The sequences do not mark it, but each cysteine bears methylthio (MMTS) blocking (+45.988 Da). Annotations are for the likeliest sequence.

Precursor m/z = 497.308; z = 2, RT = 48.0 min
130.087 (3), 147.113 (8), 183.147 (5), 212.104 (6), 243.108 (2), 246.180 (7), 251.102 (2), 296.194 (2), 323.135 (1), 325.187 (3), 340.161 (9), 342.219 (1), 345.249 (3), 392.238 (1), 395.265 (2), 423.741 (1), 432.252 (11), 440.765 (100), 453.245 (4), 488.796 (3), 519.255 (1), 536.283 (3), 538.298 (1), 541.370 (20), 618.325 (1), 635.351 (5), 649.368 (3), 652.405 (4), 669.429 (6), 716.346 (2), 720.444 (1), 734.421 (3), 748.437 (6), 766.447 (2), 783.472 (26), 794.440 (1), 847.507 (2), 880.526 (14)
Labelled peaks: {"147.11": "y(1)", "246.18": "y(2)", "345.25": "y(3)", "541.37": "y(5)", "669.43": "y(6)", "783.47": "y(7)", "392.24": "y(7)^2", "880.53": "y(8)", "440.77": "y(8)^2", "325.19": "b(3)", "453.25": "b(4)", "649.37": "b(6)", "748.44": "b(7)", "847.51": "b(8)", "130.09": "y(1)-17", "652.41": "y(6)-17", "766.45": "y(7)-17", "432.25": "y(8)-17^2", "183.15": "a(2)", "720.44": "a(7)", "488.80": "precursor-17^2", "212.10": "int. PN", "243.11": "int. NQ", "296.19": "int. PVV", "340.16": "int. PNQ", "395.27": "int. PVVV", "536.28": "int. PNQPV", "635.35": "int. PNQPVV"}
Putative IDs:
1. LPNQPVVVK	99%
PTMs: none | Theoretical neutral mass: 992.6019 Da | Bonds covered: 7 of 8 | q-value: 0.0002 | Observed mass: 992.601 Da

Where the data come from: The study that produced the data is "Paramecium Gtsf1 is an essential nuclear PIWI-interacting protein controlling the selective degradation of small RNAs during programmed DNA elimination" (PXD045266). In terms of species, the sample is from Paramecium triaurelia. The proteins had been digested by trypsin. The experiment used LTQ Orbitrap Elite as its mass spectrometer.